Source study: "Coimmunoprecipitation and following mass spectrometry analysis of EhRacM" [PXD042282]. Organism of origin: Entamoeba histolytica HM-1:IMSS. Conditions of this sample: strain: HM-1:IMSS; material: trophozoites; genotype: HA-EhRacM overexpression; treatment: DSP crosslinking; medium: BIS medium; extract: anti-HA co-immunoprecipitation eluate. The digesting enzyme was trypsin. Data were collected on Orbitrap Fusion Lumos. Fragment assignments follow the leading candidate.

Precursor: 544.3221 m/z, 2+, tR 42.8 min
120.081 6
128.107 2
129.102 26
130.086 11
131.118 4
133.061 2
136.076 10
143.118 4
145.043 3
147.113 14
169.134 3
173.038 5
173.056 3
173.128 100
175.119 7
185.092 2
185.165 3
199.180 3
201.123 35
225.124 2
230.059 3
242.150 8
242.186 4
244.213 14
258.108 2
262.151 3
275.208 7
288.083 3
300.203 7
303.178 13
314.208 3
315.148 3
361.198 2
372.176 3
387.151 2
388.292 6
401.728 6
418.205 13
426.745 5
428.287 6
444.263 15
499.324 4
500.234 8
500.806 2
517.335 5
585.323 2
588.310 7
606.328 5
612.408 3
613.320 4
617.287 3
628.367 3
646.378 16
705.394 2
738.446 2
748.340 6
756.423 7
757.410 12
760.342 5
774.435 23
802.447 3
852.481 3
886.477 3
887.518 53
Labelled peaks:
ion	m/z
a2	173.128
y7	887.518
b2	201.123
y1-H2O	129.102
y6	774.435
y5	646.378
y7^2	444.263
y1	147.113
y6-NH3	757.410
y1-NH3	130.086
int. LQ	242.150
int. LQEE	500.234
y2	275.208
y6-H2O	756.423
y3	388.292
y4	517.335
int. LK	242.186
y4-H2O	499.324
b3	314.208
int. EEL	372.176
y5-H2O	628.367
int. QEE	387.151
int. QE	258.108
y8^2	500.806
Best candidate: SILQEELKK
ID confidence: confident, 99%
Modified residues: none
Elemental formula: C48H86N12O16
Theoretical neutral mass: 1086.6285 Da
Mass error: +1.1 ppm
Matched intensity: 66%
Source protein: Cortexillin II, putative (EHI_103430, C4LVI7)
Location: 390-398
Species: Entamoeba histolytica
Order not shown by the fragments: none